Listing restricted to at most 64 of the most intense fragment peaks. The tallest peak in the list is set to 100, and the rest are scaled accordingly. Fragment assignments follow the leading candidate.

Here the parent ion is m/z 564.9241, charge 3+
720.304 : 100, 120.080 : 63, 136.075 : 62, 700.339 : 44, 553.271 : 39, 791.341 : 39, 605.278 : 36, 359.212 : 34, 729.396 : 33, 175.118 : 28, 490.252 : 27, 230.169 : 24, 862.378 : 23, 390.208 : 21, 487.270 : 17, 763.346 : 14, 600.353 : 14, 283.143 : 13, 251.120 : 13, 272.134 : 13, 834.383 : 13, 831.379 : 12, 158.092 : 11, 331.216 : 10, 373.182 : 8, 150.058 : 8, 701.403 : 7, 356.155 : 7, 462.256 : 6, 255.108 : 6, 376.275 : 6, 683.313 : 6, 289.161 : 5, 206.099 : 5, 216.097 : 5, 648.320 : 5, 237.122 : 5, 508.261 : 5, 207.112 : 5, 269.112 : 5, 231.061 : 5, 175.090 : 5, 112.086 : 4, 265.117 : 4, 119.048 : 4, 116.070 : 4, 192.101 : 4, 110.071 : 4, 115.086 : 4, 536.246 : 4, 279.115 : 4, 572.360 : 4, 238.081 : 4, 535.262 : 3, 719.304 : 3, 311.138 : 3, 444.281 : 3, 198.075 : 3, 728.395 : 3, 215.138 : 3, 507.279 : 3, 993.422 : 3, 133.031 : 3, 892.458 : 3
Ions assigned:
ion	m/z
R-17 immonium	112.086
F immonium	120.080
Y immonium	136.075
y1-17	158.092
y1	175.118
int(TN)	216.097
intact tag	230.169
int(N[+0.9840]D)	231.061
int(YT-28)	237.122
int(MF-28)	251.120
int(YT)	265.117
y2-17	272.134
int(MF)	279.115
int(FY-28)	283.143
y2	289.161
int(FY)	311.138
a1	331.216
b1	359.212
y3-17	373.182
y3	390.208
a2	462.256
b2	490.252
y4-18	535.262
y4-17	536.246
y4	553.271
b3	605.278
y5-17	683.313
y5	700.339
b4	720.304
a5	763.346
b5	791.341
y6	831.379
a6	834.383
b6	862.378
b7	993.422
Match: [+229.1629]-EMN[+0.9840]DAAMFYTNR (near certain, 99%)
PTMs: a TMT 6/10/11-plex tag on the N-terminus and deamidation on N3
Chemical formula: C69[13C]4H110N17[15N]O24S2
Monoisotopic mass: 1691.7486 Da
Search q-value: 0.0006
Protein: Adenylyl cyclase-associated protein 1 (CAP1, Q01518)
Residues: 156-167
Protein's organism: Homo sapiens
Observed mass: 1691.750 Da
Order not fixed by the main ion series: none

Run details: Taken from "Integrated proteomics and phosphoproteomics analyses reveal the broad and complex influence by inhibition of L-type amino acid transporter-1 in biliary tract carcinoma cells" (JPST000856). Derived from Homo sapiens. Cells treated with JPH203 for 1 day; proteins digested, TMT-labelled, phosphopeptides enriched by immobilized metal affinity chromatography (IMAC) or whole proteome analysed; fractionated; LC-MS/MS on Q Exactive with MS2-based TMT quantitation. The sample: strain: KKU-100; material: biliary tract cancer cells; extract: whole proteome. Enzyme: trypsin. Instrument | Q Exactive.